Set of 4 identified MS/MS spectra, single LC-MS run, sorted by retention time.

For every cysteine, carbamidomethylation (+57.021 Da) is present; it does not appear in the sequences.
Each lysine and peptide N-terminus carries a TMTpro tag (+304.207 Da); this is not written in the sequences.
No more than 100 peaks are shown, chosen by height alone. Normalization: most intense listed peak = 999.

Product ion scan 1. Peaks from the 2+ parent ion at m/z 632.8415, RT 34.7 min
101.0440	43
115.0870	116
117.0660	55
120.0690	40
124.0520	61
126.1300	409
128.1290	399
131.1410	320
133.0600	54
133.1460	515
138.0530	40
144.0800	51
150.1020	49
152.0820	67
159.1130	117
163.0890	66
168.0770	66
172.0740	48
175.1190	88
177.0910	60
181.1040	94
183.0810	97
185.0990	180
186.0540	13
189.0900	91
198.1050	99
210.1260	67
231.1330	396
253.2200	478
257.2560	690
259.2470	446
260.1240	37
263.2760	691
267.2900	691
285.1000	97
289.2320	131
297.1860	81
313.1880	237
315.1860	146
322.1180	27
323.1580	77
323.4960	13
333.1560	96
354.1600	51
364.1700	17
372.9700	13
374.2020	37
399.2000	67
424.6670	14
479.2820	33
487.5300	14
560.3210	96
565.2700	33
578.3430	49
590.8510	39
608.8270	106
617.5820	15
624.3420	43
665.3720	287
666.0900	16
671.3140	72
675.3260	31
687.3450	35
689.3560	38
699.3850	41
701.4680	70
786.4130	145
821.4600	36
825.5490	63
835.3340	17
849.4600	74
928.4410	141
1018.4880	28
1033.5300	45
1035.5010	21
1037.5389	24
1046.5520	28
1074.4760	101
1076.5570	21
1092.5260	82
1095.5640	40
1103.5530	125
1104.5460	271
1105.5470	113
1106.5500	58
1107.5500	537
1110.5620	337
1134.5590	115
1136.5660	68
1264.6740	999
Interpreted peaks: 175.12 -> y1, 687.35 -> y7, 786.41 -> y8, 479.28 -> b2, 578.34 -> b3, 665.37 -> b4, 849.46 -> b6, 1033.53 -> b8, 399.20 -> y4-NH3, 624.34 -> precursor-NH3++, 1264.67 -> precursor, 126.13 -> tag reporter, 128.13 -> tag reporter, 131.14 -> tag reporter, 133.15 -> tag reporter
Proposed sequence: SSVSPSPSGR
Confidence: good, 90%
Other contenders: -

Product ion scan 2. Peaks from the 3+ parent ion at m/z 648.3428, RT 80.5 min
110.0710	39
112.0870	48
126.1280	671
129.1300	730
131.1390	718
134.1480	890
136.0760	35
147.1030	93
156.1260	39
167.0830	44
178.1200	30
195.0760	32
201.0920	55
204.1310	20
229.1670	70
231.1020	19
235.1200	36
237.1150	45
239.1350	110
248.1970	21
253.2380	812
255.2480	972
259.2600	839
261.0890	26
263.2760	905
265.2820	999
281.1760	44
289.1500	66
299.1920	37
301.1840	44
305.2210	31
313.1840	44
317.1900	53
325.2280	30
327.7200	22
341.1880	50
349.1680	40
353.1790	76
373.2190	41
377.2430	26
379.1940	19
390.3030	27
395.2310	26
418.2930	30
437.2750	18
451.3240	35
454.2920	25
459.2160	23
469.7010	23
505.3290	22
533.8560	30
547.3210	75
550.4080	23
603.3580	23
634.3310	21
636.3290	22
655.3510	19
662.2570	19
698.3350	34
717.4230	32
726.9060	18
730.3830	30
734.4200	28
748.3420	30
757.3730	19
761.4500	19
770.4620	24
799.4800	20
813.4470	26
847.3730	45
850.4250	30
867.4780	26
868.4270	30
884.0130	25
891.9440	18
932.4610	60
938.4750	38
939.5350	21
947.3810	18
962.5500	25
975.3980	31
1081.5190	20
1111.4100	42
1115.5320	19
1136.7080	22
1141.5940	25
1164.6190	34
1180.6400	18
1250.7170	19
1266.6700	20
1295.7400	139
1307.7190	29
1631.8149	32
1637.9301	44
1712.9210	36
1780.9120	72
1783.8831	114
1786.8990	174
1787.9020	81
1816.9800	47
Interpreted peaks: 451.32 -> y1, 962.55 -> y5, 1307.72 -> y8, 636.33 -> b3, 850.43 -> b5, 698.34 -> b9++, 112.09 -> imm R-NH3, 126.13 -> tag reporter, 129.13 -> tag reporter, 131.14 -> tag reporter, 134.15 -> tag reporter
Proposed sequence: AMEVDMEERPK
Confidence: good, 85%
Other contenders: -

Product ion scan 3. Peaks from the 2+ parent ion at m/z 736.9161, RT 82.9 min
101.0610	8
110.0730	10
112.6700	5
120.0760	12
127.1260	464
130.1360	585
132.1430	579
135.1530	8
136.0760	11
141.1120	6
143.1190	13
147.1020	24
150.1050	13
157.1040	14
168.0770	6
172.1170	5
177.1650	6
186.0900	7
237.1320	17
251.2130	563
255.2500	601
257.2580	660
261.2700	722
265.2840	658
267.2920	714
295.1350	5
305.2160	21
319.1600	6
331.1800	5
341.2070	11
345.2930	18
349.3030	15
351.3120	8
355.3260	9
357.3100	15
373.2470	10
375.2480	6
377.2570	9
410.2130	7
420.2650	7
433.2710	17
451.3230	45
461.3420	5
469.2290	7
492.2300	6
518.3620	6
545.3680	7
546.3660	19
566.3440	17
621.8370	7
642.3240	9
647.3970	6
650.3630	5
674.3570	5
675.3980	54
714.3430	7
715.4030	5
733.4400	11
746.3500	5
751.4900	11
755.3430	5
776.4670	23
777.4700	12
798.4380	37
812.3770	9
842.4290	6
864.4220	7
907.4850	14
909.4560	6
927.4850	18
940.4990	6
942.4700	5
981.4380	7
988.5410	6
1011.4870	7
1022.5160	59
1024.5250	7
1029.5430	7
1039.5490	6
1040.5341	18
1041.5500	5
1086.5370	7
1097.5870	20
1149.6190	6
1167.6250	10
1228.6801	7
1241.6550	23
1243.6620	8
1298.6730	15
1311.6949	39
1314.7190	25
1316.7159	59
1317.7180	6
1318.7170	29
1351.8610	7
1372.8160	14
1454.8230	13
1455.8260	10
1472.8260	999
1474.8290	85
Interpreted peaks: 451.32 -> y1, 566.34 -> y2, 798.44 -> y4, 927.49 -> y5, 1097.59 -> y7, 433.27 -> b2, 546.37 -> b3, 675.40 -> b4, 907.49 -> b6, 1022.52 -> b7, 909.46 -> y5-H2O, 518.36 -> a3, 1472.83 -> precursor, 305.22 -> intact tag, 127.13 -> tag reporter, 130.14 -> tag reporter, 132.14 -> tag reporter, 135.15 -> tag reporter
Proposed sequence: AGLETMDK
Confidence: good, 90%
Other contenders: -
Protein match: Fatty-acid amide hydrolase 1 (Faah, G3GYM8)

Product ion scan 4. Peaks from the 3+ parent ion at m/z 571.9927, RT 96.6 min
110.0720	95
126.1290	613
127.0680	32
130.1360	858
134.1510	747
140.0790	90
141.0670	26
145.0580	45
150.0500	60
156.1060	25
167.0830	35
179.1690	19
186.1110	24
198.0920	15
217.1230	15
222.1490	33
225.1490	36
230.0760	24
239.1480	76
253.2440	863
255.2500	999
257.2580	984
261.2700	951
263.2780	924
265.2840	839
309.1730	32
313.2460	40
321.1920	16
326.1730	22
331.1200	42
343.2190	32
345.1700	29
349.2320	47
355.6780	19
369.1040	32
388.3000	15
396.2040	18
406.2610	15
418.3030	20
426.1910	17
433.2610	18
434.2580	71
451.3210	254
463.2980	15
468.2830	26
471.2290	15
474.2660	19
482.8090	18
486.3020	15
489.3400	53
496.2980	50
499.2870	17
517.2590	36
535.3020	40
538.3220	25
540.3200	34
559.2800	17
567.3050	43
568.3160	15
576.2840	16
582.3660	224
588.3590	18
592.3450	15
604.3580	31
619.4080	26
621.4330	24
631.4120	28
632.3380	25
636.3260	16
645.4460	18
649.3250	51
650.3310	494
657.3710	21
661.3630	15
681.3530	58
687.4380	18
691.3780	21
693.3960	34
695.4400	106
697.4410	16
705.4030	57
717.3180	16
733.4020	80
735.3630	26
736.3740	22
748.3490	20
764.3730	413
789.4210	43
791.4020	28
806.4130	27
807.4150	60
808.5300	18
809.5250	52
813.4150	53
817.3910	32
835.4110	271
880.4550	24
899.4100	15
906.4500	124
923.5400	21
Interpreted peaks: 451.32 -> y1, 582.37 -> y2, 695.44 -> y3, 808.53 -> y4, 434.26 -> b1, 535.30 -> b2, 650.33 -> b3, 764.37 -> b4, 835.41 -> b5, 906.45 -> b6, 817.39 -> b5-H2O, 406.26 -> a1, 807.42 -> a5, 126.13 -> tag reporter, 130.14 -> tag reporter, 134.15 -> tag reporter
Proposed sequence: ETDNAAIIMK
Confidence: firm, 99%
Other contenders: -

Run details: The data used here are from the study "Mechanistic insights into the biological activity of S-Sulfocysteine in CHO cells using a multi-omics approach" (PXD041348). Origin (species): Cricetulus griseus. Experimental condition: run type: fraction series; strain: CHO-K1 GS; material: cells; extract: tryptic peptides, high pH reversed-phase fraction; fraction: fraction 2. The digesting enzyme was trypsin. Spectra from timsTOF Pro.